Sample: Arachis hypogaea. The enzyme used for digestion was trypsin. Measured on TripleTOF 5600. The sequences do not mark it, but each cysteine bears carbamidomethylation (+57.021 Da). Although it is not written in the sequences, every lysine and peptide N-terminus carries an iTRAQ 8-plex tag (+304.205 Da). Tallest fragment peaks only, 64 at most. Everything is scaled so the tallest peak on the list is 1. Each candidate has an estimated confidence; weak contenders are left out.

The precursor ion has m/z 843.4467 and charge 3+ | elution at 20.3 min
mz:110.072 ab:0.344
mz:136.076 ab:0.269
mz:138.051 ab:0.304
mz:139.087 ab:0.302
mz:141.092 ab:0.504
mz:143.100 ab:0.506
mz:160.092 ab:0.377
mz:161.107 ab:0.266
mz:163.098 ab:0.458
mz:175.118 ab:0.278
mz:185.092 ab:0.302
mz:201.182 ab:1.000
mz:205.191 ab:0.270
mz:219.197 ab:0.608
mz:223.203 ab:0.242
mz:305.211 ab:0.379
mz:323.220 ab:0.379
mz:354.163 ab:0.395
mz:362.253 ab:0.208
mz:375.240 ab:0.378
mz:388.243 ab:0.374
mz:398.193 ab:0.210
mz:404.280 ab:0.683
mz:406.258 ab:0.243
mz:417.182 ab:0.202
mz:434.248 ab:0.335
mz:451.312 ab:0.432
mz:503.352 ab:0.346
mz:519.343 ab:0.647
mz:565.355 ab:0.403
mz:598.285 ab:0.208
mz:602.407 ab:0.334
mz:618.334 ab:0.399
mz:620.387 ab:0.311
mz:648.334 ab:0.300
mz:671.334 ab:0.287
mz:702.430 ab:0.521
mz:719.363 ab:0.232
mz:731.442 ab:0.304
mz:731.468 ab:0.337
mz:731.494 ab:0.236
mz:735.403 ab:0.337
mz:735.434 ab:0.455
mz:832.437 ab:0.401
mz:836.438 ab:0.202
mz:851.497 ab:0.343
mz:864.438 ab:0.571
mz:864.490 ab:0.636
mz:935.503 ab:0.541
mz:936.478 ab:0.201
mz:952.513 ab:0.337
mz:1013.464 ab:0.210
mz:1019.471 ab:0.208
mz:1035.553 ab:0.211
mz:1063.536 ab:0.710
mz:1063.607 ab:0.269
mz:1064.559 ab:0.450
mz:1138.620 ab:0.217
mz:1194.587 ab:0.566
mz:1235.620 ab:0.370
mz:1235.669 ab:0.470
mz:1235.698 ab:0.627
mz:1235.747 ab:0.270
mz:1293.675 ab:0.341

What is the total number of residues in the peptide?
Its length is 17 residues.

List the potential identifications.
1. TLTDEAQMVPSVSYHNK (99%)

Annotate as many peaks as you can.
H immonium: 110.072
Y immonium: 136.076
tag ion: 305.211
b1: 406.258
y1: 451.312
b2: 519.343
y2: 565.355
y8++: 618.334
b3: 620.387
y3: 702.430
b6: 935.503
y5: 952.513
y7: 1138.620
b8: 1194.587
y8: 1235.669
b9: 1293.675

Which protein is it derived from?
Peptidase S8/S53 domain-containing protein (Ahy_A04g017830, A0A445DC59), residues 291 to 307.